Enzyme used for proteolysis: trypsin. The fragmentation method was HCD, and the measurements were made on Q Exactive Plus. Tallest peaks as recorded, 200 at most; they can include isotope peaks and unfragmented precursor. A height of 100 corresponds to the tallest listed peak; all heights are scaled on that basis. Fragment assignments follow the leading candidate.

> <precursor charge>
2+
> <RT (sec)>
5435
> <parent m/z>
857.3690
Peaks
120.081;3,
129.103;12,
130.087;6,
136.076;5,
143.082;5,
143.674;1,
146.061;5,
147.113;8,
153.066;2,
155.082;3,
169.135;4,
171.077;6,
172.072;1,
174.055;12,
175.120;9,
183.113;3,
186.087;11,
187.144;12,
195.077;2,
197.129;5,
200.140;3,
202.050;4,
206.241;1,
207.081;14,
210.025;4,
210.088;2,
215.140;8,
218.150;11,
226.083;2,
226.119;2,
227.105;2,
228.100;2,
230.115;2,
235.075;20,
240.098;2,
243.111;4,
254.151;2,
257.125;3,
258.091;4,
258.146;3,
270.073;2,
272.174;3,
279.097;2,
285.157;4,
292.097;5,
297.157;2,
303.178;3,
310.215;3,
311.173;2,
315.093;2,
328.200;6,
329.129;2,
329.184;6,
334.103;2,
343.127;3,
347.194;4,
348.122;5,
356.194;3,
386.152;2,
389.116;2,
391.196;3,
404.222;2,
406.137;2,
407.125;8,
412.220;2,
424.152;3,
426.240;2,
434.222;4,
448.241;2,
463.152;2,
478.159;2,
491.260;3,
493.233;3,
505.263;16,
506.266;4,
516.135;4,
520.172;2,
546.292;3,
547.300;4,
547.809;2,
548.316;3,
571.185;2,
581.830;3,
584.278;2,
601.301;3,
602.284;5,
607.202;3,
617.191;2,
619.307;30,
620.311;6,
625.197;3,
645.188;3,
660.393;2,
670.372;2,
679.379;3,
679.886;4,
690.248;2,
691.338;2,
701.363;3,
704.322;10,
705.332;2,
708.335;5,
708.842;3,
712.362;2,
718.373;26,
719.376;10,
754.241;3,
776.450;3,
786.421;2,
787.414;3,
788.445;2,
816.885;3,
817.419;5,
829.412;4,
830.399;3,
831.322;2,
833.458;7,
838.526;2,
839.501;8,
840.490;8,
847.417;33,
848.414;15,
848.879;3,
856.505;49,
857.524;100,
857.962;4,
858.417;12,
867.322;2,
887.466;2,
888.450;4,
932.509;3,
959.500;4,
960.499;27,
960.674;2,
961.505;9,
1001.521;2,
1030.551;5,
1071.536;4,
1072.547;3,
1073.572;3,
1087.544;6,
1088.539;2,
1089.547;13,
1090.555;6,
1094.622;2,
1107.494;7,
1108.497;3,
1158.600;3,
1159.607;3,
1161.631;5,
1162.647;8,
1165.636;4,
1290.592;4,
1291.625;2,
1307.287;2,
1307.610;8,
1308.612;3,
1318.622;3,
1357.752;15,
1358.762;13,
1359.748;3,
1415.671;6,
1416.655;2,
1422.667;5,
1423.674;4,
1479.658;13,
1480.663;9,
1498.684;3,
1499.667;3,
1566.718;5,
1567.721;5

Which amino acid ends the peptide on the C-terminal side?
K = lysine.

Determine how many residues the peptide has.
Residue count: 15.

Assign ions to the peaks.
147.113 y1 +K, 218.150 y2 +A, 347.194 y3 +E, 448.241 y4 +T, 505.263 y5 +G, 619.307 y6 +N, 718.373 y7 +V, 847.417 y8 +E, 960.499 y9 +L, 1089.547 y10 +E, 1307.610 y11 +W(+31.99), 1422.667 y12 +D, 1479.658 y13 +G, 1566.718 y14 +S, 235.075 b2 +M(+15.99)S, 292.097 b3 +G, 407.125 b4 +D, 625.197 b5 +W(+31.99), 754.241 b6 +E, 867.322 b7 +L, 129.103 y1-H2O, 130.087 y1-NH3, 200.140 y2-H2O, 329.184 y3-H2O, 601.301 y6-H2O, 602.284 y6-NH3, 829.412 y8-H2O, 830.399 y8-NH3, 1071.536 y10-H2O, 1290.592 y11-NH3, 171.077 b2-CH4SO, 228.100 b3-CH4SO, 343.127 b4-CH4SO, 389.116 b4-H2O, 207.081 a2, 172.072 NG internal, 334.103 DW(+31.99) internal, 348.122 W(+31.99)E internal, 478.159 SGDW(+31.99) internal, 520.172 GDW(+31.99)E internal, 506.266 y5 iso1, 620.311 y6 iso1, 719.376 y7 iso1, 848.414 y8 iso1, 961.505 y9 iso1, 1072.547 y10-H2O iso1, 1090.555 y10 iso1, 1308.612 y11 iso1, 1423.674 y12 iso1, 1480.663 y13 iso1, 1567.721 y14 iso1

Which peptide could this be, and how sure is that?
M(+15.99)SGDW(+31.99)ELEVNGTEAK - 0.90